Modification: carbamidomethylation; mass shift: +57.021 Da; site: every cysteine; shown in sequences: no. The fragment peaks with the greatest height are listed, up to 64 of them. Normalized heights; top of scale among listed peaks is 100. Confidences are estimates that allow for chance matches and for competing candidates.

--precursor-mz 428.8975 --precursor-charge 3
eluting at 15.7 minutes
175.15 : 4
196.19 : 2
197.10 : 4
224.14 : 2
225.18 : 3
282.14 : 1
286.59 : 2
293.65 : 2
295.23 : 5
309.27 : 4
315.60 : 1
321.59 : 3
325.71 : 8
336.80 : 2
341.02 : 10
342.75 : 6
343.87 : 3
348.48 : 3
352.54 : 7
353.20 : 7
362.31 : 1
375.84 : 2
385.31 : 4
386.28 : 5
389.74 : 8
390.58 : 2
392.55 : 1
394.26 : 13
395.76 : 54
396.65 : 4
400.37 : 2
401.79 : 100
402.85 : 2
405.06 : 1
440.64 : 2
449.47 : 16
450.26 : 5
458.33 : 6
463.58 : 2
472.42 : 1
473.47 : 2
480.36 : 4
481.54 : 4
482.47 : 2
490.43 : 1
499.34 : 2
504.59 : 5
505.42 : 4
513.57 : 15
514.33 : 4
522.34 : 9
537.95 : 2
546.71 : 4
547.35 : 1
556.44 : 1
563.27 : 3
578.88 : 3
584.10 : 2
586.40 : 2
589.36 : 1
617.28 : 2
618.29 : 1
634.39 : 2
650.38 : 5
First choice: QLQQHSLM(+15.99)KR
Certainty: confident
PTMs: oxidation on M8
Molecular formula: C53H93N19O16S
Intensity explained: 21%
Backbone bonds with an ion: 7 of 9
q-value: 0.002
Neutral mass: 1283.671 Da
Order not fixed by the main ion series: L7-K9
Peak annotations:
175.15 : 4 <y1>
196.19 : 2 <unknown>
197.10 : 4 <unknown>
224.14 : 2 <unknown>
225.18 : 3 <unknown>
282.14 : 1 <unknown>
286.59 : 2 <unknown>
293.65 : 2 <unknown>
295.23 : 5 <unknown>
309.27 : 4 <unknown>
315.60 : 1 <unknown>
321.59 : 3 <unknown>
325.71 : 8 <y5++>
336.80 : 2 <unknown>
341.02 : 10 <unknown>
342.75 : 6 <unknown>
343.87 : 3 <unknown>
348.48 : 3 <unknown>
352.54 : 7 <unknown>
353.20 : 7 <unknown>
362.31 : 1 <unknown>
375.84 : 2 <unknown>
385.31 : 4 <unknown>
386.28 : 5 <unknown>
389.74 : 8 <unknown>
390.58 : 2 <unknown>
392.55 : 1 <unknown>
394.26 : 13 <y6++>
395.76 : 54 <unknown>
396.65 : 4 <unknown>
400.37 : 2 <unknown>
401.79 : 100 <unknown>
402.85 : 2 <unknown>
405.06 : 1 <unknown>
440.64 : 2 <unknown>
449.47 : 16 <y7-H2O++>
450.26 : 5 <unknown>
458.33 : 6 <y7++>
463.58 : 2 <unknown>
472.42 : 1 <unknown>
473.47 : 2 <unknown>
480.36 : 4 <unknown>
481.54 : 4 <unknown>
482.47 : 2 <unknown>
490.43 : 1 <unknown>
499.34 : 2 <unknown>
504.59 : 5 <unknown>
505.42 : 4 <unknown>
513.57 : 15 <y8-H2O++>
514.33 : 4 <unknown>
522.34 : 9 <y8++>
537.95 : 2 <unknown>
546.71 : 4 <unknown>
547.35 : 1 <unknown>
556.44 : 1 <unknown>
563.27 : 3 <y4>
578.88 : 3 <y9++>
584.10 : 2 <unknown>
586.40 : 2 <unknown>
589.36 : 1 <unknown>
617.28 : 2 <unknown>
618.29 : 1 <unknown>
634.39 : 2 <unknown>
650.38 : 5 <y5>

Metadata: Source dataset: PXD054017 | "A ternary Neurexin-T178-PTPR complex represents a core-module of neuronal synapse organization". The study's record names Mus musculus and Rattus norvegicus. Experimental condition: material: brain membrane fraction; treatment: affinity purification with anti-NRX1-3; method: Orbitrap Elite, CID top10. The protein sample was treated with trypsin for digestion. The fragmentation method was CID. Fragments were measured at unit resolution, so match them within 0.5 m/z.